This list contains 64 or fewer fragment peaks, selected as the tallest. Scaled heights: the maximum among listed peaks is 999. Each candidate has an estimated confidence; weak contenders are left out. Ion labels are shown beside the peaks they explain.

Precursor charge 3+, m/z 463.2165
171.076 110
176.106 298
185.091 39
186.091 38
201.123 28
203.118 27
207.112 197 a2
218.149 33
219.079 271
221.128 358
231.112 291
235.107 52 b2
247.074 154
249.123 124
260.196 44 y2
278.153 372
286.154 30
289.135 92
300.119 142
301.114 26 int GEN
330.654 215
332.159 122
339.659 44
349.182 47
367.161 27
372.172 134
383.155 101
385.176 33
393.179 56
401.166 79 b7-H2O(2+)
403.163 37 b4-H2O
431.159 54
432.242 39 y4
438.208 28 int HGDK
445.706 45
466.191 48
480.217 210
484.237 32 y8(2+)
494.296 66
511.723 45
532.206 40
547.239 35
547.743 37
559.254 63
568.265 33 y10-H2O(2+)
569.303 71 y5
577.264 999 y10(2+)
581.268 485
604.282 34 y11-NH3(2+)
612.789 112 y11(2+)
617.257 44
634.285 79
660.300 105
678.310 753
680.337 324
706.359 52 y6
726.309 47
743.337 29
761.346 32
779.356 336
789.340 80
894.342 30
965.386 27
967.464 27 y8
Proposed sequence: YAGENFHHGDKL (confidence 0.99)
Modifications: none; Share of listed intensity explained: 23%; Cleavages seen: 7 of 11; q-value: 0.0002; Source protein: Enolase 2 (ENO2, P00925); Residues the ladder does not order: G3-E4, N5-F6, G9-D10, K11-L12

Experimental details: Organism: Saccharomyces cerevisiae. Conditions of this sample: strain: BY4741; material: isolated vacuoles; genotype: vps35 deletion; time: stationary phase. The protein sample was treated with trypsin for digestion. For these measurements the instrument was Orbitrap Eclipse and fragmentation was done by HCD.